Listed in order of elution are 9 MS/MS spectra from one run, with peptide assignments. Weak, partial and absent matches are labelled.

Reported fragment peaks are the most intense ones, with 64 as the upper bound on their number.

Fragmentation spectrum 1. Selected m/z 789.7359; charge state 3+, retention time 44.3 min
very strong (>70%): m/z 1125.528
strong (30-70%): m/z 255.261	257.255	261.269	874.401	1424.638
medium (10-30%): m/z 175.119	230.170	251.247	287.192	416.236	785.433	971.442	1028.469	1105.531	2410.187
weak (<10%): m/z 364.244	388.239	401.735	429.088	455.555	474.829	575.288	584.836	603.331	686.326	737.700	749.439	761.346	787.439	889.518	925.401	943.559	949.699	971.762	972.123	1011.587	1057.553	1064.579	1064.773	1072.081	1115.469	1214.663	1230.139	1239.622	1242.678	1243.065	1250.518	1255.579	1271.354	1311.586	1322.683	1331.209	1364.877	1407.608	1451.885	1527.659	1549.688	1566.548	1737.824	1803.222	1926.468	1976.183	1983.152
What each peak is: 175.119 (y1 +R), 575.288 (y6), 761.346 (y8 +GE), 874.401 (y9 +P[+15.9949]), 971.442 (y10 +P), 1028.469 (y11 +G), 1125.528 (y12 +P), 1311.586 (y14 +GE), 1424.638 (y15 +P[+15.9949]), 287.192 (b1 +[+229.1629]-G), 416.236 (b2 +E), 943.559 (b5 +P[+15.9949]GK[+229.1629]), 1242.678 (b8 +P[+15.9949]GE), 686.326 (y7-H2O), 1407.608 (y15-NH3), 1322.683 (b9-NH3), 388.239 (a2), 230.170 (whole tag)
Proposed peptide: [+229.1629]-GEP[+15.9949]GK[+229.1629]P[+15.9949]GEPGPP[+15.9949]GEAGNTGR
Assignment confidence: 0.75

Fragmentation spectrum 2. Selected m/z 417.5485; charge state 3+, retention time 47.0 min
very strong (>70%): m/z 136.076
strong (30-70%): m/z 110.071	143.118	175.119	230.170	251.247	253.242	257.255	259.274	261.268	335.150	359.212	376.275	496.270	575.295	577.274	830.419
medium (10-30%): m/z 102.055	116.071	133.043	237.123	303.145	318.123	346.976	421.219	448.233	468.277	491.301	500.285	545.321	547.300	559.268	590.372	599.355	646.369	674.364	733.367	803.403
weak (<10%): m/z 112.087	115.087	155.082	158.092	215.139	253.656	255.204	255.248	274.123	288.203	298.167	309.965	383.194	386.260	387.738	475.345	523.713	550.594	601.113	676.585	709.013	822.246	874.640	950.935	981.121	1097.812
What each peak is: 175.119 (y1 +R), 335.150 (y2 +C[+57.0215]), 448.233 (y3 +L), 577.274 (y4 +E), 733.367 (y6 +GV), 830.419 (y7 +P), 421.219 (b3 +TYR), 575.295 (b5 +PG), 674.364 (b6 +V), 803.403 (b7 +E), 158.092 (y1-NH3), 318.123 (y2-NH3), 559.268 (y4-H2O), 237.123 (a2), 547.300 (a5), 646.369 (a6), 383.194 (internal-PGVE), 102.055 (imm(E)), 112.087 (imm(R-NH3)), 133.043 (imm(C(cam))), 136.076 (imm(Y))
Proposed peptide: TYRPGVELC[+57.0215]R
Assignment confidence: 0.99
Precursor mass error: -0.1 ppm; Bonds covered: 7 of 9; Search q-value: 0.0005; Order taken from the database: T1-R3

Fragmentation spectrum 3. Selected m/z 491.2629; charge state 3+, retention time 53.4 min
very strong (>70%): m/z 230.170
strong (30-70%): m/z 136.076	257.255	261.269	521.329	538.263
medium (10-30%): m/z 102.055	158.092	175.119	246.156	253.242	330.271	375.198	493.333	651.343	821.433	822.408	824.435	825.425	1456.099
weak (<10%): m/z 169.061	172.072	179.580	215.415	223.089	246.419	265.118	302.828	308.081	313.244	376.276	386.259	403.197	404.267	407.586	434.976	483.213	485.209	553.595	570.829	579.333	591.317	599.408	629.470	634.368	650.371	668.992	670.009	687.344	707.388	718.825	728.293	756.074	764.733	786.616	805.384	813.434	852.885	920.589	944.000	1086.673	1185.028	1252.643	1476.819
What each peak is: 175.119 (y1 +R), 246.156 (y2 +A), 375.198 (y3 +E), 538.263 (y4 +Y), 651.343 (y5 +L), 822.408 (y7 +GN), 521.329 (b2 +K[+229.1629]Y), 650.371 (b3 +E), 707.388 (b4 +G), 821.433 (b5 +N), 158.092 (y1-NH3), 805.384 (y7-NH3), 403.197 (y7-NH3++), 330.271 (a1), 493.333 (a2), 172.072 (internal-GN), 102.055 (imm(E)), 136.076 (imm(Y)), 230.170 (whole tag)
Proposed peptide: K[+229.1629]YEGNLYEAR
Assignment confidence: 0.98
Precursor mass error: -0.1 ppm; Bonds covered: 8 of 9; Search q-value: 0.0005; Order taken from the database: K1-Y2

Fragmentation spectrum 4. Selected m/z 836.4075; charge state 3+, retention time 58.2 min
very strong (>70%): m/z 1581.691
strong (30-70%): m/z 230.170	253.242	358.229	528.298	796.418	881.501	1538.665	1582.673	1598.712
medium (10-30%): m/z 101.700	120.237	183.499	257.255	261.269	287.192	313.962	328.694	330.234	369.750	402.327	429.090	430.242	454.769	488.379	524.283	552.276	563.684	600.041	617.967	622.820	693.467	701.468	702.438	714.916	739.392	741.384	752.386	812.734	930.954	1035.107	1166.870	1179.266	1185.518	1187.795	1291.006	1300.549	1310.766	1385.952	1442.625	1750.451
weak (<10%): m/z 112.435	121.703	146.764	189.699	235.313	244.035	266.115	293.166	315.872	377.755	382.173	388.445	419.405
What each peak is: 430.242 (y4), 1598.712 (y16), 287.192 (b1 +[+229.1629]-G), 358.229 (b2 +A), 528.298 (b4 +P[+15.9949]G), 739.392 (b6 +PN), 796.418 (b7 +G), 1185.518 (y12-NH3), 1581.691 (y16-NH3), 330.234 (a2), 382.173 (internal-P[+15.9949]GPN), 552.276 (internal-P[+15.9949]GPNGI), 230.170 (whole tag)
Proposed peptide: [+229.1629]-GAP[+15.9949]GPNGIP[+15.9949]GPEGDSGRNGETGPR
Assignment confidence: 0.35

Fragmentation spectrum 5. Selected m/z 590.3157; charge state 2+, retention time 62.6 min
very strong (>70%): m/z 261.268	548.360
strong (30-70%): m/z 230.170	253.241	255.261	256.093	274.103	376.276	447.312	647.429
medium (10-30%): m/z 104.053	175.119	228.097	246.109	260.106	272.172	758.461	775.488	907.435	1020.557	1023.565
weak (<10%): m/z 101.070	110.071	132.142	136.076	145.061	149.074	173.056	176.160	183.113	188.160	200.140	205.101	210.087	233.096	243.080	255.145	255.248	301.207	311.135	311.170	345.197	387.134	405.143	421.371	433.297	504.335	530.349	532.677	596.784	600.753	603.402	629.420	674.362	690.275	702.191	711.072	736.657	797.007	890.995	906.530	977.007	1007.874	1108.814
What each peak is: 376.276 (y1 +K[+229.1629]), 447.312 (y2 +A), 548.360 (y3 +T), 647.429 (y4 +V), 775.488 (y5 +Q), 906.530 (y6 +M), 173.056 (b2 +DG), 274.103 (b3 +T), 405.143 (b4 +M), 530.349 (y3-H2O), 629.420 (y4-H2O), 758.461 (y5-NH3), 256.093 (b3-H2O), 387.134 (b4-H2O), 145.061 (a2), 246.109 (a3), 205.101 (internal-TM-CO), 233.096 (internal-TM), 260.106 (internal-MQ), 101.070 (imm(Q)), 104.053 (imm(M)), 230.170 (whole tag)
Proposed peptide: DGTMQVTAK[+229.1629]
Assignment confidence: 0.99
Precursor mass error: +0.0 ppm; Bonds covered: 7 of 8; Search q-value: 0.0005; Order taken from the database: D1-G2

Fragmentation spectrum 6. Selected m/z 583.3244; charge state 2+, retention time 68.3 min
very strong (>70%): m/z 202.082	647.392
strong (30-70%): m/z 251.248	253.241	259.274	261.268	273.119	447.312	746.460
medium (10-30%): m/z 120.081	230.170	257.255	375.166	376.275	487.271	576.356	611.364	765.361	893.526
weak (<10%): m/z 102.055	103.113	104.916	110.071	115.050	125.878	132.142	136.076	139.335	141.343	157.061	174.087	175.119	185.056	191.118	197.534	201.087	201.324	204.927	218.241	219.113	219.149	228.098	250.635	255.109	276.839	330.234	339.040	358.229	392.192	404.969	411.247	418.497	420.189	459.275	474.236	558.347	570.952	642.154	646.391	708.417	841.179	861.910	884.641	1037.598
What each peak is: 376.275 (y1 +K[+229.1629]), 447.312 (y2 +A), 576.356 (y3 +E), 647.392 (y4 +A), 746.460 (y5 +V), 893.526 (y6 +F), 202.082 (b2 +SN), 273.119 (b3 +A), 420.189 (b4 +F), 558.347 (y3-H2O), 185.056 (b2-NH3), 255.109 (b3-H2O), 174.087 (a2), 392.192 (a4), 191.118 (internal-AF-CO), 201.087 (internal-AE), 219.113 (internal-AF), 102.055 (imm(E)), 120.081 (imm(F)), 230.170 (whole tag)
Proposed peptide: SNAFVAEAK[+229.1629]
Assignment confidence: 0.99
Precursor mass error: +0.1 ppm; Bonds covered: 7 of 8; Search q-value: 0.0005; Order taken from the database: S1-N2

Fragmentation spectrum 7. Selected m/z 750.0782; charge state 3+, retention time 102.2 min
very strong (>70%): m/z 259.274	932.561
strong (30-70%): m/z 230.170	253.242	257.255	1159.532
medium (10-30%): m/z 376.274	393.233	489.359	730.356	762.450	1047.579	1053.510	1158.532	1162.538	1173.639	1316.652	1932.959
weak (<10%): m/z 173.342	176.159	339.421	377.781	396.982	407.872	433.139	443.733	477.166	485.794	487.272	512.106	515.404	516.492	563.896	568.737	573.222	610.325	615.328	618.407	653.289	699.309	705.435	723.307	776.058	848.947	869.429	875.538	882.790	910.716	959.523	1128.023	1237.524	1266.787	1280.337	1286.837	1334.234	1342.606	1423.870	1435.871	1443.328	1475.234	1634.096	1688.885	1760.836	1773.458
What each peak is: 376.274 (y1 +K[+229.1629]), 489.359 (y2 +L), 618.407 (y3 +E), 705.435 (y4 +S), 762.450 (y5 +G), 875.538 (y6 +L), 932.561 (y7 +G), 1047.579 (y8 +N[+0.9840]), 487.272 (b2 +[+229.1629]-QE), 615.328 (b3 +Q), 730.356 (b4 +D), 443.733 (b5++ +R), 1316.652 (b9), 869.429 (b5-NH3), 230.170 (whole tag)
Proposed peptide: [+229.1629]-QEQDRTTIN[+0.9840]GLGSELK[+229.1629]
Assignment confidence: 0.90
Precursor mass error: +0.7 ppm; Bonds covered: 12 of 15; Order taken from the database: Q1-E2, T6-I8

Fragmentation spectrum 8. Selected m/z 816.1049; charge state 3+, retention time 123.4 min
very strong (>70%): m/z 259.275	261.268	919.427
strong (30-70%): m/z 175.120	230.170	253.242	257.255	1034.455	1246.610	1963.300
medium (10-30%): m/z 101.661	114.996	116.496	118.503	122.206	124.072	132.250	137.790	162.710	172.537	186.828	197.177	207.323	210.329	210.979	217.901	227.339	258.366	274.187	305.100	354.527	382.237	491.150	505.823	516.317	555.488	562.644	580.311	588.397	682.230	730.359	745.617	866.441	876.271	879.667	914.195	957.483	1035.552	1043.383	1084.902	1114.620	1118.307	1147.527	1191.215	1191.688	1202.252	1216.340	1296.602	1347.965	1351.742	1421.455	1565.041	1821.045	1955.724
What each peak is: 175.120 (y1 +R), 274.187 (y2 +V), 516.317 (y4 +LE), 919.427 (y7 +NC[+57.0215]E), 1034.455 (y8 +N[+0.9840]), 1147.527 (y9 +I), 1246.610 (y10 +V), 730.359 (b5), 957.483 (b13-NH3++), 230.170 (whole tag)
Proposed peptide: [+229.1629]-AANEDK[+229.1629]IVIN[+0.9840]NC[+57.0215]ELEVR
Assignment confidence: 0.98
Precursor mass error: -0.4 ppm; Bonds covered: 8 of 16; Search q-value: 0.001; Order taken from the database: A1-D5, K6-I7, N11-E13, L14-E15

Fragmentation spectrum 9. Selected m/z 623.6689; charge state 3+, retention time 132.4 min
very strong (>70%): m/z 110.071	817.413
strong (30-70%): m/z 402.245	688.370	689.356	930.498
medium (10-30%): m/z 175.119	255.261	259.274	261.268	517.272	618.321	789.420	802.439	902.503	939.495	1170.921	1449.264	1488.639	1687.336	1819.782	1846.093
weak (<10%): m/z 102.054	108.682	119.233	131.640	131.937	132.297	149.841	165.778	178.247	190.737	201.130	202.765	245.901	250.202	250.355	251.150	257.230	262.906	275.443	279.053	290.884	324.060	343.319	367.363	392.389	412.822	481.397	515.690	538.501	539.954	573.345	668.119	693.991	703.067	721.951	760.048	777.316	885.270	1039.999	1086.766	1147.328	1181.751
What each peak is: 175.119 (y1 +R), 402.245 (y3 +NL), 517.272 (y4 +N[+0.9840]), 618.321 (y5 +T), 689.356 (y6 +A), 802.439 (y7 +I), 939.495 (y8 +H), 573.345 (b3 +[+229.1629]-TLE), 688.370 (b4 +D), 817.413 (b5 +E), 930.498 (b6 +L), 789.420 (a5), 902.503 (a6), 251.150 (internal-LH), 102.054 (imm(E)), 110.071 (imm(H))
Proposed peptide: [+229.1629]-TLEDELHIATN[+0.9840]NLR
Assignment confidence: 0.99
Precursor mass error: +0.3 ppm; Bonds covered: 10 of 13; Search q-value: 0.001; Order taken from the database: T1-E3, N12-L13

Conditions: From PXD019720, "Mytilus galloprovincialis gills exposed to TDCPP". Taxon: Mytilus galloprovincialis. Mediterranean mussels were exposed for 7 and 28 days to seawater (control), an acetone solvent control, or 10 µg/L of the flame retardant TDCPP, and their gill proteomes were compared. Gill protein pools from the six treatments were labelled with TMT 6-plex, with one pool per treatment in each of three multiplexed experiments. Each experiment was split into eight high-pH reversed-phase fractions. Sample conditions: run type: fraction series; material: gills; mixed conditions: control, solvent control (acetone) and TDCPP 10 µg/L at 7 and 28 days; extract: high pH reversed-phase peptide fraction; fraction: fraction 2. Digest: trypsin. Note that the instrument was LTQ Orbitrap Elite.